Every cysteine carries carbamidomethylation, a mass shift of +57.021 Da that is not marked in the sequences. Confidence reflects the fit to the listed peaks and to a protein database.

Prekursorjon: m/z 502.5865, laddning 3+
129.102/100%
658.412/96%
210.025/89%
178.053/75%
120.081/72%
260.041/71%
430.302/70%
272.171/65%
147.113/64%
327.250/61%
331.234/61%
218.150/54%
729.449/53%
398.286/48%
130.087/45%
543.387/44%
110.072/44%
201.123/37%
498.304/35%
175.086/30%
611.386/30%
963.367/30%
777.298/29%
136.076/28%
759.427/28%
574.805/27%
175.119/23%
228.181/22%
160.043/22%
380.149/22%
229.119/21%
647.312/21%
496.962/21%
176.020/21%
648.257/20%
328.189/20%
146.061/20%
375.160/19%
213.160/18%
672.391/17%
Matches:
  W(+15.99)KDSDEADLVLAK: 70%
Precursor neutral mass: 1504.738 Da
Assigned peaks:
| m/z | ion |
|---|---|
| 129.10 | y(1)-H2O |
| 658.41 | y(6) |
| 430.30 | y(4) |
| 147.11 | y(1) |
| 331.23 | y(3) |
| 218.15 | y(2) |
| 729.45 | y(7) |
| 130.09 | y(1)-NH3 |
| 543.39 | y(5) |
| 201.12 | y(2)-NH3 |
| 175.09 | a(1) |
| 963.37 | b(8) |
| 777.30 | b(6) |
| 380.15 | b(6)-H2O++ |
| 648.26 | b(5) |
| 328.19 | DLV internal |

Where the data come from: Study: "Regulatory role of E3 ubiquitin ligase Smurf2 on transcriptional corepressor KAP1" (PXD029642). The sample is from Homo sapiens. Proteolysis was carried out with trypsin. Acquired on Q Exactive with HCD.